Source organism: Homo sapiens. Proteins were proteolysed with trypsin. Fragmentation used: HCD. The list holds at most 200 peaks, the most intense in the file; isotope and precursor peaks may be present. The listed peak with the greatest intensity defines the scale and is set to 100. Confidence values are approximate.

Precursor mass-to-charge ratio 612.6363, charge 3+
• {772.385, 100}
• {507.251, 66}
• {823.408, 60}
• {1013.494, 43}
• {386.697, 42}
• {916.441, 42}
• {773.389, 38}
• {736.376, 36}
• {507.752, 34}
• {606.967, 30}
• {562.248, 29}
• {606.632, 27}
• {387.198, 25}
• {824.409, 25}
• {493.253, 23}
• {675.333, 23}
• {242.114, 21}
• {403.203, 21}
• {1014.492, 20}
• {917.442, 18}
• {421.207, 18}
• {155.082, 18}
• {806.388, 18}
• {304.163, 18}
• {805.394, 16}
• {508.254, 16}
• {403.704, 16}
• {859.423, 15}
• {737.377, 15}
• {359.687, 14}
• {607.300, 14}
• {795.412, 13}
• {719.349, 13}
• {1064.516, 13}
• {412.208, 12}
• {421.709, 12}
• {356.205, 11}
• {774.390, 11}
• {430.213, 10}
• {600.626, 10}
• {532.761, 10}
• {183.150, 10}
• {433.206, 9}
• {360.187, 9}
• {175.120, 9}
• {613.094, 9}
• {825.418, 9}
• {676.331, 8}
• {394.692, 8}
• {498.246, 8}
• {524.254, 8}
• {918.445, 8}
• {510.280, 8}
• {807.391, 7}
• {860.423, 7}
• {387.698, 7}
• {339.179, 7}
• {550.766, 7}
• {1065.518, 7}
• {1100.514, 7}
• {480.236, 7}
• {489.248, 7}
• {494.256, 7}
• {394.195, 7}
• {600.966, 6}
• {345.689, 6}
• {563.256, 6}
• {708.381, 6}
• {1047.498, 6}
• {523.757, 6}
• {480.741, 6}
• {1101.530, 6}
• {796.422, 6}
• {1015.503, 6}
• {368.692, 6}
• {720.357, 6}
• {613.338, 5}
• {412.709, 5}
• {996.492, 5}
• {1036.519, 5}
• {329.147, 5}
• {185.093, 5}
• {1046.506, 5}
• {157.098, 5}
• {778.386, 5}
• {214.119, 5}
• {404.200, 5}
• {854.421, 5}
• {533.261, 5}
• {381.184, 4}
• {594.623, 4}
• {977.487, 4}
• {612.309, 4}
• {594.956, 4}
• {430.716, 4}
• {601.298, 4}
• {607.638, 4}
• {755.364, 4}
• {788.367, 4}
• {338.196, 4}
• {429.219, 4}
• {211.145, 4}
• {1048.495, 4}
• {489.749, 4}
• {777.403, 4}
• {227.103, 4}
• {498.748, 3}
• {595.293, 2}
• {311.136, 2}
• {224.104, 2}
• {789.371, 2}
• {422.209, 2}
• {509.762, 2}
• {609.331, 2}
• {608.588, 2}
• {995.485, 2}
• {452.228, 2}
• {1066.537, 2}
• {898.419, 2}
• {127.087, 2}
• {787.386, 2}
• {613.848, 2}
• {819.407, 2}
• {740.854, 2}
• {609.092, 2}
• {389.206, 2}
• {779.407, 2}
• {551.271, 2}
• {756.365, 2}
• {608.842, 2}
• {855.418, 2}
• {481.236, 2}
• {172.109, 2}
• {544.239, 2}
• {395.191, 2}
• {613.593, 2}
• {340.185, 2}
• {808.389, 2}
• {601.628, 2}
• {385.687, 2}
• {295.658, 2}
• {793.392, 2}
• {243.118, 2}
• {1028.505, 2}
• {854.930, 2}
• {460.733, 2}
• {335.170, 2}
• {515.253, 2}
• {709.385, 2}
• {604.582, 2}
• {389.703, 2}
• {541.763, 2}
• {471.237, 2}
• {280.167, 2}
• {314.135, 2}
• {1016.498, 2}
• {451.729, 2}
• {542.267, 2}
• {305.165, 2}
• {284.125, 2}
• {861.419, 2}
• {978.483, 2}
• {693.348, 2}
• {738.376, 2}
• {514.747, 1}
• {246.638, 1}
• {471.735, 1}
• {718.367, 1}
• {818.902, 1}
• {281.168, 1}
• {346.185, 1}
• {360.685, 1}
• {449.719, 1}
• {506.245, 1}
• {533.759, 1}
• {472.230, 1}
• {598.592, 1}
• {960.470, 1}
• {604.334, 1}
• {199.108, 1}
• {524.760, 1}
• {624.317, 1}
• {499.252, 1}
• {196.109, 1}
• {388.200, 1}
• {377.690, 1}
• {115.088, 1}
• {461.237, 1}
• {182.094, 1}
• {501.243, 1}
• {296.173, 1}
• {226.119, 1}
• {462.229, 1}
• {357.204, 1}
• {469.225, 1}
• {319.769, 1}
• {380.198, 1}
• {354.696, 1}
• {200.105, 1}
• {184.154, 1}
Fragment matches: {"127.087": "internal-PG-CO", "155.082": "internal-PG", "157.098": "internal-SP-CO", "172.109": "a2+", "175.120": "y1+", "182.094": "b2-H2O+", "183.150": "internal-PL-CO", "184.154": "internal-PL-CO isotope", "185.093": "internal-SP", "199.108": "internal-PQ[Deamidated]-CO", "200.105": "b2+", "211.145": "internal-PL", "224.104": "internal-SPG-H2O", "227.103": "internal-PQ[Deamidated]", "242.114": "internal-SPG", "243.118": "internal-SPG isotope", "246.638": "b5-H2O++", "284.125": "internal-GPQ[Deamidated]", "295.658": "b6-NH3++", "304.163": "y2+", "305.165": "y2+ isotope", "314.135": "internal-PQ[Deamidated]S", "329.147": "internal-SPGS", "338.196": "b3-H2O+", "339.179": "b3-NH3+", "340.185": "internal-PLE", "356.205": "b3+", "359.687": "b7-H2O++", "360.187": "b7-H2O++ isotope", "360.685": "b7-H2O++ 2nd isotope", "368.692": "b7++", "377.690": "y6-H2O++", "386.697": "y6++", "387.198": "y6++ isotope", "387.698": "y6++ 2nd isotope", "388.200": "y6++ 3rd isotope", "403.203": "b8-H2O++", "403.704": "b8-H2O++ isotope", "412.208": "b8++", "412.709": "b8++ isotope", "421.207": "y7-H2O++", "421.709": "y7-H2O++ isotope", "422.209": "y7-H2O++ 2nd isotope", "430.213": "y7++", "430.716": "y7++ isotope", "433.206": "y3+", "449.719": "y8-H2O++", "451.729": "b9-H2O++", "460.733": "b9++", "461.237": "b9++ isotope", "480.236": "b10-H2O++", "480.741": "b10-H2O++ isotope", "489.248": "b10++", "489.749": "b10++ isotope", "493.253": "b5-NH3+", "494.256": "b5-NH3+ isotope", "498.246": "y9-H2O++", "498.748": "y9-H2O++ isotope", "499.252": "y9-H2O++ 2nd isotope", "507.251": "y9++", "507.752": "y9++ isotope", "508.254": "y9++ 2nd isotope", "510.280": "b5+", "523.757": "b11-H2O++", "524.254": "b11-H2O++ isotope", "524.760": "b11-H2O++ 2nd isotope", "532.761": "b11++", "533.261": "b11++ isotope", "533.759": "b11++ 2nd isotope", "541.763": "y10-H2O++", "542.267": "y10-H2O++ isotope", "544.239": "y4-H2O+", "550.766": "y10++", "551.271": "y10++ isotope", "562.248": "y4+", "563.256": "y4+ isotope", "606.632": "parent-H2O+++", "606.967": "parent-H2O+++ isotope", "607.300": "parent-H2O+++ 2nd isotope", "607.638": "parent-H2O+++ 3rd isotope", "675.333": "y5+", "676.331": "y5+ isotope", "693.348": "b14-H2O++", "708.381": "a7+", "709.385": "a7+ isotope", "718.367": "b7-H2O+", "719.349": "b7-NH3+", "720.357": "b7-NH3+ isotope", "736.376": "b7+", "737.377": "b7+ isotope", "738.376": "b7+ 2nd isotope", "740.854": "y14++", "755.364": "y6-NH3+", "756.365": "y6-NH3+ isotope", "772.385": "y6+", "773.389": "y6+ isotope", "774.390": "y6+ 2nd isotope", "795.412": "a8+", "796.422": "a8+ isotope", "805.394": "b8-H2O+", "806.388": "b8-NH3+", "807.391": "b8-NH3+ isotope", "808.389": "b8-NH3+ 2nd isotope", "818.902": "y15++", "819.407": "y15++ isotope", "823.408": "b8+", "824.409": "b8+ isotope", "825.418": "b8+ 2nd isotope", "854.421": "y16++", "854.930": "y16++ isotope", "859.423": "y7+", "860.423": "y7+ isotope", "861.419": "y7+ 2nd isotope", "916.441": "y8+", "917.442": "y8+ isotope", "918.445": "parent++", "977.487": "b10+", "978.483": "b10+ isotope", "995.485": "y9-H2O+", "1013.494": "y9+", "1014.492": "y9+ isotope", "1015.503": "y9+ 2nd isotope", "1016.498": "y9+ 3rd isotope", "1036.519": "a11+", "1046.506": "b11-H2O+", "1047.498": "b11-NH3+", "1048.495": "b11-NH3+ isotope", "1064.516": "b11+", "1065.518": "b11+ isotope"}
Assignment: QARPGPQ[Deamidated]SPGSPLEEER (confidence 0.99)
Modifications: deamidation on Q7
Calculated monoisotopic mass: 1834.8810 Da
Precursor mass error: +3.3 ppm
Cleavages seen: 14 of 16